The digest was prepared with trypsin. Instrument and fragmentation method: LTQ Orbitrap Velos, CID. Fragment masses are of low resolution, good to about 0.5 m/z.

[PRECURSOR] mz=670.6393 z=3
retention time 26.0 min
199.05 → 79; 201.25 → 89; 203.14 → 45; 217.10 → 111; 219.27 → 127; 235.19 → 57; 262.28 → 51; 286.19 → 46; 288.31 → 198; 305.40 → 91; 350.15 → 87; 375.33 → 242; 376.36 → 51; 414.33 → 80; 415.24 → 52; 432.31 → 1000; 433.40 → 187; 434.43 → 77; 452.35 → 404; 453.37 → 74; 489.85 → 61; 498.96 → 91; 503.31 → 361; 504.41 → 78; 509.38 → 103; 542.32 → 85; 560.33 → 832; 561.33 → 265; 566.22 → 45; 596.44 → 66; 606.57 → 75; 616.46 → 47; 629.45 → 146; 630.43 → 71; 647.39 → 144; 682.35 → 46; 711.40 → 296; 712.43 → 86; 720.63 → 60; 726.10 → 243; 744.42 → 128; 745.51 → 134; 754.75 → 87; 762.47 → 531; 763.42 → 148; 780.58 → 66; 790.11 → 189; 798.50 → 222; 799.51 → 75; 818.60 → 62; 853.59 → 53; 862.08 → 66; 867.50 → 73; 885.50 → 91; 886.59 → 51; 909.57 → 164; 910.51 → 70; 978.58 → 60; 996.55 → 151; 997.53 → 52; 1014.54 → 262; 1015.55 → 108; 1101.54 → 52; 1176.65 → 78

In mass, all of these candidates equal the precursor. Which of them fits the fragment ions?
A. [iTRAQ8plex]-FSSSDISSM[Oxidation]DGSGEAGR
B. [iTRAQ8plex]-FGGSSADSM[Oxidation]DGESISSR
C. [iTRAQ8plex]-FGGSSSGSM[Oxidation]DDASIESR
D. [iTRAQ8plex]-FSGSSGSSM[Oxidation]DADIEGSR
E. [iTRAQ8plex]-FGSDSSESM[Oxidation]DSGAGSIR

Candidate E: [iTRAQ8plex]-FGSDSSESM[Oxidation]DSGAGSIR.

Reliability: confident
Peaks accounted for:
288.31  y2
375.33  y3
432.31  y4
503.31  y5
560.33  y6
647.39  y7
762.47  y8
996.55  y10
498.96  y10^2+
452.35  b1
509.38  b2
596.44  b3
711.40  b4
798.50  b5
885.50  b6
1014.54  b7
1101.54  b8
682.35  b10^2+
726.10  b11^2+
754.75  b12^2+
790.11  b13^2+
818.60  b14^2+
862.08  b15^2+
414.33  y4-H2O
629.45  y7-H2O
744.42  y8-H2O
489.85  y10-H2O^2+
867.50  b6-H2O
542.32  b8-H2O^2+ or y6-H2O
745.51  b12-H2O^2+ or y8-NH3
909.57  y9 or b16-H2O^2+
376.36  y3 13C
433.40  y4 13C
453.37  b1 13C
504.41  y5 13C
561.33  y6 13C
712.43  b4 13C
763.42  y8 13C
799.51  b5 13C
886.59  b6 13C
997.53  y10 13C
1015.55  b7 13C